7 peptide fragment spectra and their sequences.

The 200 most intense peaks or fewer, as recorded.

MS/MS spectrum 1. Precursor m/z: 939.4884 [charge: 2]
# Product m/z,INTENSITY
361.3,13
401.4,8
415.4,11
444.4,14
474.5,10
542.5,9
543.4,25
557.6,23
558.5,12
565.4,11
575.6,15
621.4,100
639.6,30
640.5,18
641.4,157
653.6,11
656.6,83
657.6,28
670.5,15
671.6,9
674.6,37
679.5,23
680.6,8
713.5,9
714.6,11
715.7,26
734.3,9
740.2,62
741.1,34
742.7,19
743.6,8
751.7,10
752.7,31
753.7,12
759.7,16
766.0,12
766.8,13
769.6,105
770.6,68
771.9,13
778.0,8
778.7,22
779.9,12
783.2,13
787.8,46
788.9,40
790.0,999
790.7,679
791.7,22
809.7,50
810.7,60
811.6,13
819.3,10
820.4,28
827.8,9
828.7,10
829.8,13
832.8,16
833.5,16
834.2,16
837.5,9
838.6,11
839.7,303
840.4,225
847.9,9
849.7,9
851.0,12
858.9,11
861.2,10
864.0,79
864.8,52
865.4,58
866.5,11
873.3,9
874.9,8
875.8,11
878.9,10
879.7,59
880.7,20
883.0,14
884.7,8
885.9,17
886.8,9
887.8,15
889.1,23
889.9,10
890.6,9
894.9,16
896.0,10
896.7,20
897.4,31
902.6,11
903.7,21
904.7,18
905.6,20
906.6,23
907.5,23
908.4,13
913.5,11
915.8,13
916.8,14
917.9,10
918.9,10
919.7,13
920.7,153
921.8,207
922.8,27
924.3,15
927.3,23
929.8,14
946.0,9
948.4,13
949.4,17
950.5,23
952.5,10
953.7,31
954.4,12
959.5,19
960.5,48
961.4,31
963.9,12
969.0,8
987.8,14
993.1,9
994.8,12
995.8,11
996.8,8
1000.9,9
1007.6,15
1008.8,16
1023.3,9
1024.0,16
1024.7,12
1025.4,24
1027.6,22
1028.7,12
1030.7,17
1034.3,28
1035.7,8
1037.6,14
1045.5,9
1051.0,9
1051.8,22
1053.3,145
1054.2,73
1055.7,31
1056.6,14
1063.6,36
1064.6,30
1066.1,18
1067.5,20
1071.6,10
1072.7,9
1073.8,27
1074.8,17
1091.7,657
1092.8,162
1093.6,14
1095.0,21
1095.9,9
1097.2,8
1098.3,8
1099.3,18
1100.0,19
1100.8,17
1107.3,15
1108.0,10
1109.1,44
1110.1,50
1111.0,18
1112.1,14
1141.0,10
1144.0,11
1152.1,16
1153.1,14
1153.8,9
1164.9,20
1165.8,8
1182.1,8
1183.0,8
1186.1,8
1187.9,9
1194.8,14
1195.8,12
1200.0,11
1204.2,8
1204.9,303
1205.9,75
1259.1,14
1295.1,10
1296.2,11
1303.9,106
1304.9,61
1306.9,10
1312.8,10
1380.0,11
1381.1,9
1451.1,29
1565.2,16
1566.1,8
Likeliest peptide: LTVNFVLPSEVAM(+15.99)NAEK
Reliability: 0.99
Lower-ranked matches: none
Precursor mass error: +1.0 ppm | Bonds covered: 6 of 16 | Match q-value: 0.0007 | Source protein: ATP synthase F1 complex delta/epsilon subunit N-terminal domain-containing protein (SELMODRAFT_166842, D8R026) | Residues: 82-98 | Precursor neutral mass: 1876.962 Da
Explained peaks:
* 557.6 = b5-H2O
* 656.6 = b6-H2O
* 674.6 = b6
* 679.5 = y6
* 680.6 = y6 iso1
* 769.6 = b7-H2O
* 778.7 = y7
* 779.9 = y7 iso1
* 787.8 = b7
* 953.7 = b9-H2O
* 1073.8 = y10-H2O
* 1074.8 = y10-H2O iso1
* 1091.7 = y10
* 1092.8 = y10 iso1
* 1204.9 = y11
* 1205.9 = y11 iso1
* 1303.9 = y12
* 1304.9 = y12 iso1
* 1451.1 = y13

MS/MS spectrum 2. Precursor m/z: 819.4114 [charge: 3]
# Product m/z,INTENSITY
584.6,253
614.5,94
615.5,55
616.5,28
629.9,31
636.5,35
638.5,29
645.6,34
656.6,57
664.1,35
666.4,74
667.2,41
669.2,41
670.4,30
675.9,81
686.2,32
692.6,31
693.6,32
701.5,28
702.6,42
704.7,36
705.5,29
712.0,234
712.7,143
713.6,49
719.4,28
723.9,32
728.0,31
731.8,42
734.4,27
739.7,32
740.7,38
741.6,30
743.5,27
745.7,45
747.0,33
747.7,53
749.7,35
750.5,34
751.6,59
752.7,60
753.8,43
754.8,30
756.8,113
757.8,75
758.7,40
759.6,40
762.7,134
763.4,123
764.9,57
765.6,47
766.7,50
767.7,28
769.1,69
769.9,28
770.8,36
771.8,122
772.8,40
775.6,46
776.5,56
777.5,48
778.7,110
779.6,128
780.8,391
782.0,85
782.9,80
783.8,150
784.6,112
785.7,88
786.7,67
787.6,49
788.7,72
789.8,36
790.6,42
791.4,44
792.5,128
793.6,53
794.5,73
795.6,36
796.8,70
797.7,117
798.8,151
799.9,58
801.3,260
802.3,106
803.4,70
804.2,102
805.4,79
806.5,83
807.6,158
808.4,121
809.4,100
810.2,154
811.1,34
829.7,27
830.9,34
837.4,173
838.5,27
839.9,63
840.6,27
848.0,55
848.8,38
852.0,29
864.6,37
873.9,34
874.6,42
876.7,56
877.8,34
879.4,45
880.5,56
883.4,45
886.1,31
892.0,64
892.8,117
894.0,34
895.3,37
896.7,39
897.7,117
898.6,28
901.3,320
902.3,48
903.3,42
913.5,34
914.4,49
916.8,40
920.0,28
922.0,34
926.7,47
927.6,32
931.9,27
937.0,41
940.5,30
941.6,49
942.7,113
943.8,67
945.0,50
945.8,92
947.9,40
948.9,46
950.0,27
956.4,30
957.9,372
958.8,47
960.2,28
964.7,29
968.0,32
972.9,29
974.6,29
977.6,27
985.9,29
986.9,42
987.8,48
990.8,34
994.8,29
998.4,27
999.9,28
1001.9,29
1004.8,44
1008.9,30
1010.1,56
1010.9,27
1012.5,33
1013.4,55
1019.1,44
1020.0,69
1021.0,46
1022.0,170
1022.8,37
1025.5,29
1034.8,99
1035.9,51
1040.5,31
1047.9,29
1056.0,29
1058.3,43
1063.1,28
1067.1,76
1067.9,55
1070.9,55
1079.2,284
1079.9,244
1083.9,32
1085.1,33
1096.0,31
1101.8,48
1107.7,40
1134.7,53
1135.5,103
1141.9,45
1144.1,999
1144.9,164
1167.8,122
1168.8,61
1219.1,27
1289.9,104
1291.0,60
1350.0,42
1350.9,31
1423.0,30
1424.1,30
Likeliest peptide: AVEDQLQLHPSAPQYSFQELR
Reliability: 0.99
Lower-ranked matches: none
Precursor mass error: -0.3 ppm | Bonds covered: 10 of 20 | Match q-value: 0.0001 | Precursor neutral mass: 2455.212 Da
Explained peaks:
* 712.0 = y12(2+)
* 779.6 = y6
* 780.8 = y13(2+)
* 837.4 = y14(2+)
* 901.3 = y15(2+)
* 942.7 = y7
* 943.8 = y7 iso1
* 957.9 = y16(2+)
* 1022.0 = y17(2+)
* 1079.2 = y18(2+)
* 1144.1 = y19(2+)

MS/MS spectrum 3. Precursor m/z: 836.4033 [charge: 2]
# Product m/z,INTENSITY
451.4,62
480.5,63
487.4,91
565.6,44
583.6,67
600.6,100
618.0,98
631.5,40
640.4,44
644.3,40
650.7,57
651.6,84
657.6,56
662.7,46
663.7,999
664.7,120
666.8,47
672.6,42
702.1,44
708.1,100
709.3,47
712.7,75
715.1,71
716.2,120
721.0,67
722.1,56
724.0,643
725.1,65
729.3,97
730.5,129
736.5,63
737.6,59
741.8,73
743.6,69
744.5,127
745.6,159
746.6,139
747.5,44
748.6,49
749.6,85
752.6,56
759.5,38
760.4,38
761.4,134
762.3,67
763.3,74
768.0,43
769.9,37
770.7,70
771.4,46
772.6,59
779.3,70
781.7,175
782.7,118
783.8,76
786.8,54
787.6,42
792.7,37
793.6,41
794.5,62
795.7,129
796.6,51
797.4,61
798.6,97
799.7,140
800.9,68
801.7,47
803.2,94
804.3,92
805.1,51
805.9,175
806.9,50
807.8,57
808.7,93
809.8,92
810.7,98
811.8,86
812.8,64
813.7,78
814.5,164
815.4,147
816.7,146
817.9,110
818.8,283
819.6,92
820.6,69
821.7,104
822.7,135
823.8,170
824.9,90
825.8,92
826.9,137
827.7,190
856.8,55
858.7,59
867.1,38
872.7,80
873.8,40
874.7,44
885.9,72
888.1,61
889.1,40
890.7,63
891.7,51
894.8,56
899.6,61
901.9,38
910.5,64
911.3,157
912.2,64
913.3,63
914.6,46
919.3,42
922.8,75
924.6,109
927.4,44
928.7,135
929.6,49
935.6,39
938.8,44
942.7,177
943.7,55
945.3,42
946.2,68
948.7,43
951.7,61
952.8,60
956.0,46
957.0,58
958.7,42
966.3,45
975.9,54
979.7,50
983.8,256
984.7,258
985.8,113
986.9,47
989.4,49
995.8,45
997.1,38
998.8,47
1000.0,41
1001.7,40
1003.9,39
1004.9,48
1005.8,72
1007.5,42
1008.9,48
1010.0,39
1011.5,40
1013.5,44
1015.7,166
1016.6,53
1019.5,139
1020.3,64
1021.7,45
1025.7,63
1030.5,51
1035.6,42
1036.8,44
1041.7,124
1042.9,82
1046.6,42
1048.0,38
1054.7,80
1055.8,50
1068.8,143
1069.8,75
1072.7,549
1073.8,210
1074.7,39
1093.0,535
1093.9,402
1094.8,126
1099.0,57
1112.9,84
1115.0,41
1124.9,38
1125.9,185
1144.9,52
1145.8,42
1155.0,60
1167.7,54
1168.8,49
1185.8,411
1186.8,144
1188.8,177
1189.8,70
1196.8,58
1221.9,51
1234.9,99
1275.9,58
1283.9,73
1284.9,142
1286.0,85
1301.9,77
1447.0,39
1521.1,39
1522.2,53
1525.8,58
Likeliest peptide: SSNVVLGSSENFFER
Reliability: 0.99
Lower-ranked matches: none
Precursor mass error: +1.2 ppm | Bonds covered: 7 of 14 | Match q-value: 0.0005 | Precursor neutral mass: 1670.792 Da
Explained peaks:
* 451.4 = y3
* 487.4 = b5
* 583.6 = b6-NH3
* 600.6 = b6
* 657.6 = b7
* 744.5 = b8
* 749.6 = y13(2+)
* 814.5 = b9-NH3
* 827.7 = p-H2O(2+)
* 928.7 = y7
* 929.6 = y7 iso1
* 942.7 = b10-H2O
* 1015.7 = y8
* 1016.6 = y8 iso1
* 1072.7 = y9
* 1073.8 = y9 iso1
* 1185.8 = y10
* 1186.8 = y10 iso1
* 1284.9 = y11
* 1286.0 = y11 iso1

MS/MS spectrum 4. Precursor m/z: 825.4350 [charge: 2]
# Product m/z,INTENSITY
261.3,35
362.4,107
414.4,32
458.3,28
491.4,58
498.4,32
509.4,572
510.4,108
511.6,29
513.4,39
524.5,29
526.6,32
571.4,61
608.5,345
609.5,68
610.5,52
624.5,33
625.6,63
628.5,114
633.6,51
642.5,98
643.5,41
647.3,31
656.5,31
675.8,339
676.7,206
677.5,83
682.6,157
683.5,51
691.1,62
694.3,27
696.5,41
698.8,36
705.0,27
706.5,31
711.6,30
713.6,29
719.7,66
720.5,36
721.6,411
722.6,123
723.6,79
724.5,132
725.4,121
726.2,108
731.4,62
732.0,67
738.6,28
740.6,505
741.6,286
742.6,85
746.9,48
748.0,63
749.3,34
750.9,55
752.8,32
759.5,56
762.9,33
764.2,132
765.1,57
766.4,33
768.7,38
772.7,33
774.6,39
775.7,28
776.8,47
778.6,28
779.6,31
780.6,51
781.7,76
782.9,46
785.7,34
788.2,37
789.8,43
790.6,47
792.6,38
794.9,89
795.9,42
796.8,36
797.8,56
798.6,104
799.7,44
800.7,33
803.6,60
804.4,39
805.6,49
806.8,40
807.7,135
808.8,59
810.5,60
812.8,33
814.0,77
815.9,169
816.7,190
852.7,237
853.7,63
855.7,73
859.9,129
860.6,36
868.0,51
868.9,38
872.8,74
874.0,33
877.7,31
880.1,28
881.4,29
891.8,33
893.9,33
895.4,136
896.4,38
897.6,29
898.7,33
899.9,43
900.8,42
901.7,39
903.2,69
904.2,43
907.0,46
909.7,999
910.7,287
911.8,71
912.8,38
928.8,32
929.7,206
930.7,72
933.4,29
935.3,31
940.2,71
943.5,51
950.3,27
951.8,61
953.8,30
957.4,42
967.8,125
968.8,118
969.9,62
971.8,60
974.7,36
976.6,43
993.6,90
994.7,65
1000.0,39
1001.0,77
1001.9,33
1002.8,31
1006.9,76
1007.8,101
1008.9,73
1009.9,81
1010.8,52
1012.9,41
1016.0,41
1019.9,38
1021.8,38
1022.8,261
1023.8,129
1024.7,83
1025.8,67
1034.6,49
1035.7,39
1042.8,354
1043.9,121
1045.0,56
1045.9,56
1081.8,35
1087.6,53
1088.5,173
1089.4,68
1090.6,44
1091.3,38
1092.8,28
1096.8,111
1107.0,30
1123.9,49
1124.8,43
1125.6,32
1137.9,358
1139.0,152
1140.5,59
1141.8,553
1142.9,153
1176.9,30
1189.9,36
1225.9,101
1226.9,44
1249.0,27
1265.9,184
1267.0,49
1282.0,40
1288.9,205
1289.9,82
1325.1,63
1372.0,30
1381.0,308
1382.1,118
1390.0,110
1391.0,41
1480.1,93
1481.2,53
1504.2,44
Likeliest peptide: AVVDQDLGMLVFTGGK
Reliability: 0.99
Lower-ranked matches: none
Precursor mass error: +3.6 ppm | Bonds covered: 12 of 15 | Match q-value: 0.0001 | Source protein: Uncharacterized protein (SELMODRAFT_271396, D8S8M5) | Residues: 290-305 | Precursor neutral mass: 1648.855 Da
Explained peaks:
* 362.4 = y4
* 509.4 = y5
* 510.4 = y5 iso1
* 513.4 = b5
* 608.5 = y6
* 609.5 = y6 iso1
* 628.5 = b6
* 713.6 = a7
* 721.6 = y7
* 722.6 = y7 iso1
* 724.5 = b7-NH3
* 740.6 = y14(2+)
* 741.6 = b7
* 742.6 = b7 iso1
* 780.6 = b8-H2O
* 798.6 = b8
* 799.7 = b8 iso1
* 816.7 = p-H2O(2+)
* 852.7 = y8
* 853.7 = y8 iso1
* 909.7 = y9
* 910.7 = y9 iso1
* 929.7 = b9
* 930.7 = b9 iso1
* 1022.8 = y10
* 1023.8 = y10 iso1
* 1042.8 = b10
* 1043.9 = b10 iso1
* 1137.9 = y11
* 1139.0 = y11 iso1
* 1141.8 = b11
* 1142.9 = b11 iso1
* 1265.9 = y12
* 1267.0 = y12 iso1
* 1288.9 = b12
* 1289.9 = b12 iso1
* 1381.0 = y13
* 1382.1 = y13 iso1
* 1390.0 = b13
* 1391.0 = b13 iso1
* 1480.1 = y14
* 1481.2 = y14 iso1

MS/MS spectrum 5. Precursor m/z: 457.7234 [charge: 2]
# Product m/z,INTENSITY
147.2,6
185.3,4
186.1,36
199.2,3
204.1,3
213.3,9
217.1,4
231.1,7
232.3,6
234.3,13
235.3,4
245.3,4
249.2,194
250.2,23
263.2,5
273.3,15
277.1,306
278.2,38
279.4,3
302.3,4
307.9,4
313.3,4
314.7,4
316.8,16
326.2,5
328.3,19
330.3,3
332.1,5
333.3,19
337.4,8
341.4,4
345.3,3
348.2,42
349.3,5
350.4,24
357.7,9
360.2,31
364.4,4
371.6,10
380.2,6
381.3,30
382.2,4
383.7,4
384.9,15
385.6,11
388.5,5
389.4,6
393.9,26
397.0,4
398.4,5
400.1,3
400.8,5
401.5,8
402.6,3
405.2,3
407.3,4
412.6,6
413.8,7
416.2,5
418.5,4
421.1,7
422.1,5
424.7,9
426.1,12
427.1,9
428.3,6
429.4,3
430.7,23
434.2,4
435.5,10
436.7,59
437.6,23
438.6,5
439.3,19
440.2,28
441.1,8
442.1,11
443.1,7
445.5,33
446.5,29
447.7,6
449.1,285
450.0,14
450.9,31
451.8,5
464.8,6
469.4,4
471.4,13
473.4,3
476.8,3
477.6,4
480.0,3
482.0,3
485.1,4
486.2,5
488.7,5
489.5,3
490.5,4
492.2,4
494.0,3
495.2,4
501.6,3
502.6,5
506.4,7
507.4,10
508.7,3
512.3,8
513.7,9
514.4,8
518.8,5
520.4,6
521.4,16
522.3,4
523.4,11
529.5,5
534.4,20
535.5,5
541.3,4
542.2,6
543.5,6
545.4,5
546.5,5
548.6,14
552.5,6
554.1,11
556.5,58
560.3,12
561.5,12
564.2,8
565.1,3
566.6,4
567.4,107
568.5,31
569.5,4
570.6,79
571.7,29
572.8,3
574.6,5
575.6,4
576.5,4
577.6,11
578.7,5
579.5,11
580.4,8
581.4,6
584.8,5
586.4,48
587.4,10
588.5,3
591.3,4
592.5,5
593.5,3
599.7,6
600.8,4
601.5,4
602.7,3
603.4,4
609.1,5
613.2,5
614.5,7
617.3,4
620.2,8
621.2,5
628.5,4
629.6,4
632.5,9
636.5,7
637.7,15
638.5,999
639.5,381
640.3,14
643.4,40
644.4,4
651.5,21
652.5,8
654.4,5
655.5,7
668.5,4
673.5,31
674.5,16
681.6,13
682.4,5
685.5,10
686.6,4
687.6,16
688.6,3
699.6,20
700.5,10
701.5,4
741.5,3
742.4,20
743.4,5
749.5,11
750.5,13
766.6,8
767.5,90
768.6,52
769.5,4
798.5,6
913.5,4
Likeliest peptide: FEAWFSK
Reliability: 0.99
Lower-ranked matches: none
Precursor mass error: -1.3 ppm | Bonds covered: 4 of 6 | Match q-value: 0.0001 | Precursor neutral mass: 913.432 Da
Explained peaks:
* 249.2 = a2
* 277.1 = b2
* 348.2 = b3
* 381.3 = y3
* 382.2 = y3 iso1
* 449.1 = p-H2O(2+)
* 534.4 = b4
* 535.5 = b4 iso1
* 567.4 = y4
* 568.5 = y4 iso1
* 638.5 = y5
* 639.5 = y5 iso1
* 767.5 = y6

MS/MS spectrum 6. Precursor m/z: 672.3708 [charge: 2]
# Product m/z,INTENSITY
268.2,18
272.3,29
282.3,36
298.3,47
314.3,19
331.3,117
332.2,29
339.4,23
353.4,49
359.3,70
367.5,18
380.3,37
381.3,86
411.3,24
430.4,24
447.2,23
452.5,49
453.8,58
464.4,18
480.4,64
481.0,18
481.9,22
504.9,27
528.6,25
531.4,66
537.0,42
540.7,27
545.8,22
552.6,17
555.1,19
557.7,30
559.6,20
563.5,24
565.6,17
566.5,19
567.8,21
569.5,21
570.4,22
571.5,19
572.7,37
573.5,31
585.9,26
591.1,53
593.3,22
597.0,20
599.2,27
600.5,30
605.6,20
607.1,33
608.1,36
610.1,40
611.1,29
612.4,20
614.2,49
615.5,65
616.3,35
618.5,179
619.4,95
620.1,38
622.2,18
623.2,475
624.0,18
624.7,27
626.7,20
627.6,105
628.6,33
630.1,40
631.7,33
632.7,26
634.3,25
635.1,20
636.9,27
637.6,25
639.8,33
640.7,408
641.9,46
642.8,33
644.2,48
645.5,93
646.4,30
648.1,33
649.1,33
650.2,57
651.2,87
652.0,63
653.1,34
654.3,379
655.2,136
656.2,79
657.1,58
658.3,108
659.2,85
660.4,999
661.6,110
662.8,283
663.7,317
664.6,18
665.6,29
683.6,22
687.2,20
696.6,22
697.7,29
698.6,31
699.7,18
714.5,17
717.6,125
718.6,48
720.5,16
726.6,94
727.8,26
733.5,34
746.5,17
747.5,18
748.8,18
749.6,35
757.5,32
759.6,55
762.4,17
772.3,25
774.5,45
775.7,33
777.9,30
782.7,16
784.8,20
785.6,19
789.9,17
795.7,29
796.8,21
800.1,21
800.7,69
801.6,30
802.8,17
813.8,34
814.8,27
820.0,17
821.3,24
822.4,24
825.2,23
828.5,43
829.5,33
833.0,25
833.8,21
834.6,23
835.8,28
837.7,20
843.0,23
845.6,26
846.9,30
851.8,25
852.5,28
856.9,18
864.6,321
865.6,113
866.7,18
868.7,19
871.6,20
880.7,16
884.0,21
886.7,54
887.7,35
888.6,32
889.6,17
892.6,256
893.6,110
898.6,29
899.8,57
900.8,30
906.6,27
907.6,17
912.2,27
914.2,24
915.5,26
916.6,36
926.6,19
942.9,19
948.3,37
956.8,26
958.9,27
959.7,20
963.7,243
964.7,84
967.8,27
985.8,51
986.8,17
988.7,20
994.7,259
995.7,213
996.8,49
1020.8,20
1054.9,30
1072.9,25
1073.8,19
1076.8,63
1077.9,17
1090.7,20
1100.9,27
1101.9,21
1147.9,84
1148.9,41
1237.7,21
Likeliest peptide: VPALVM(+15.99)VSTASPR
Reliability: 0.99
Lower-ranked matches: none
Precursor mass error: -0.6 ppm | Bonds covered: 11 of 12 | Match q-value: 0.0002 | Precursor neutral mass: 1342.727 Da
Explained peaks:
* 272.3 = y2
* 353.4 = a4
* 359.3 = y3
* 381.3 = b4
* 430.4 = y4
* 452.5 = a5
* 531.4 = y5
* 600.5 = y6-H2O
* 618.5 = y6
* 619.4 = y6 iso1
* 623.2 = y12(2+)
* 627.6 = b6
* 628.6 = b6 iso1
* 663.7 = p-H2O(2+)
* 717.6 = y7
* 718.6 = y7 iso1
* 726.6 = b7
* 727.8 = b7 iso1
* 864.6 = y8
* 865.6 = y8 iso1
* 963.7 = y9
* 964.7 = y9 iso1
* 985.8 = b10
* 986.8 = b10 iso1
* 1076.8 = y10
* 1077.9 = y10 iso1
* 1147.9 = y11
* 1148.9 = y11 iso1

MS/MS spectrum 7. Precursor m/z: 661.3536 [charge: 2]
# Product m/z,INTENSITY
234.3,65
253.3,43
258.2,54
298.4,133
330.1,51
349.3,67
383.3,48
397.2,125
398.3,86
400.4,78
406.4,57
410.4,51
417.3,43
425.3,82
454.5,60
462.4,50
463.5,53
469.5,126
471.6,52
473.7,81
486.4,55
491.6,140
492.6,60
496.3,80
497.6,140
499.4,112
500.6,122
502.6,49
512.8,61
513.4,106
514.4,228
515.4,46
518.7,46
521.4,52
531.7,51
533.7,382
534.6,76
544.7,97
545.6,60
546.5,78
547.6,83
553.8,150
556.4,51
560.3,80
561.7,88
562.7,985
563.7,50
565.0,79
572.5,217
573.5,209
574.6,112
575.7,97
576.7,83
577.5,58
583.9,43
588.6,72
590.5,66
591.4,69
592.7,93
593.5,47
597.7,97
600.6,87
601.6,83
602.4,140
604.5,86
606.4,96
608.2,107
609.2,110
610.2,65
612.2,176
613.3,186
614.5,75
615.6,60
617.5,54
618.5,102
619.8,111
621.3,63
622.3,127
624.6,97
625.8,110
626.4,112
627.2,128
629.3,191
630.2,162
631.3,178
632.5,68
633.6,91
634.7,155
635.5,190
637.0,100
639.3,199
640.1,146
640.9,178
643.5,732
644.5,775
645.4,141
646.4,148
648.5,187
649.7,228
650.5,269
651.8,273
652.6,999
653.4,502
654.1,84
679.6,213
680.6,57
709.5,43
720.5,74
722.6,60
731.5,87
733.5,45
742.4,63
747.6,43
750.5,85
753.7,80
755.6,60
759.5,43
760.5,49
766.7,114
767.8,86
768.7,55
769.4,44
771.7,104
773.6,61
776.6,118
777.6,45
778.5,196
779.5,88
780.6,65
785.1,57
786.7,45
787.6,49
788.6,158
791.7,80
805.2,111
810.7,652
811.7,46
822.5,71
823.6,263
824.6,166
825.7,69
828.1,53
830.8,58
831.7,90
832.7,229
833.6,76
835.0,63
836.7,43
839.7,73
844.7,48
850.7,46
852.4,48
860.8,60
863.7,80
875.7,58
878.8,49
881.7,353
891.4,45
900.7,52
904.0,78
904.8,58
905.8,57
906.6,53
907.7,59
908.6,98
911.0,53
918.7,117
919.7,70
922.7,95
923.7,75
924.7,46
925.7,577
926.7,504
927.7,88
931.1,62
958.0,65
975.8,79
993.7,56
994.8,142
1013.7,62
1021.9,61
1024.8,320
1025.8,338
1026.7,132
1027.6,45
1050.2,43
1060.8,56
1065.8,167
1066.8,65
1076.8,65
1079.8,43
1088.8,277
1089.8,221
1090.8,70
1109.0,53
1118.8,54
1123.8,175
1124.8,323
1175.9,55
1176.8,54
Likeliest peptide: VVVVFDGDKESK
Reliability: 0.99
Lower-ranked matches: none
Precursor mass error: +0.1 ppm | Bonds covered: 8 of 11 | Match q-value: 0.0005 | Precursor neutral mass: 1320.693 Da
Explained peaks:
* 234.3 = y2
* 298.4 = b3
* 491.6 = y4
* 492.6 = y4 iso1
* 544.7 = b5
* 562.7 = y10(2+)
* 606.4 = y5
* 652.6 = p-H2O(2+)
* 778.5 = y7
* 779.5 = y7 iso1
* 831.7 = b8
* 925.7 = y8
* 1024.8 = y9
* 1088.8 = b10
* 1089.8 = b10 iso1
* 1123.8 = y10
* 1175.9 = b11

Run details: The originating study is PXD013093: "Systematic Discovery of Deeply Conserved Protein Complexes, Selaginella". Sample from Selaginella moellendorffii. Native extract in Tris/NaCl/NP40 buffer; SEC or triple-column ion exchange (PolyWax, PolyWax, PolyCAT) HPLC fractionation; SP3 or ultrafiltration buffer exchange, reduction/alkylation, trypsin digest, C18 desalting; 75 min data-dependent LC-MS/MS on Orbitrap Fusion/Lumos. The protein sample was treated with trypsin for digestion. What were the spectra measured on? Orbitrap Fusion Lumos. MS2 resolution: low (0.5 m/z tolerance).